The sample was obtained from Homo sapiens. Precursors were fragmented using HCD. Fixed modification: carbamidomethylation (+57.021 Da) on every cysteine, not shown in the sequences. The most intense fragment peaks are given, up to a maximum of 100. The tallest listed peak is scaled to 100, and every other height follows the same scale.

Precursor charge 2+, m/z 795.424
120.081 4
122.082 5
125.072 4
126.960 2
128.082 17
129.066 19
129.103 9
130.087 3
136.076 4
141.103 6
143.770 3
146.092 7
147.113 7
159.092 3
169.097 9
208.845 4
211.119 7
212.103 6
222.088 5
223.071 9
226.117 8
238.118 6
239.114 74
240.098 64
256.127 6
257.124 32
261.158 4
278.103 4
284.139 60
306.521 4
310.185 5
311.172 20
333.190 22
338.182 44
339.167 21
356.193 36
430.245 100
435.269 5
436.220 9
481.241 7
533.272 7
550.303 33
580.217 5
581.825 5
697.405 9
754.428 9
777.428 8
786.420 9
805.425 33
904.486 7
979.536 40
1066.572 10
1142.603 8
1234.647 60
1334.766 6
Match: QQVPASPQGPAVPWK
Confidence: 99%
Alternatives: none found
Chemical formula: C73H112N20O20
Theoretical neutral mass: 1588.8362 Da
Explained intensity: 73%
Protein's organism: Homo sapiens
Order taken from the database: P4-A5, P7-Q8, P10-V12
Interpreted peaks:
* 430.245 = y3
* 239.114 = b2-H2O
* 240.098 = b2-NH3
* 1234.647 = y12
* 284.139 = internal PW
* 338.182 = b3-H2O
* 979.536 = y9
* 356.193 = b3
* 257.124 = b2
* 333.190 = y2
* 339.167 = b3-NH3
* 1066.572 = y10
* 129.103 = y1-H2O
* 697.405 = y6
* 169.097 = internal PA
* 754.428 = y7
* 786.420 = parent-H2O++
* 436.220 = b4-NH3
* 226.117 = internal PQ
* 1142.603 = b12-H2O
* 481.241 = internal PASPQ
* 147.113 = y1
* 256.127 = internal PAS
* 141.103 = internal PA-CO
* 238.118 = internal PAS-H2O
* 130.087 = y1-NH3
* 159.092 = W immonium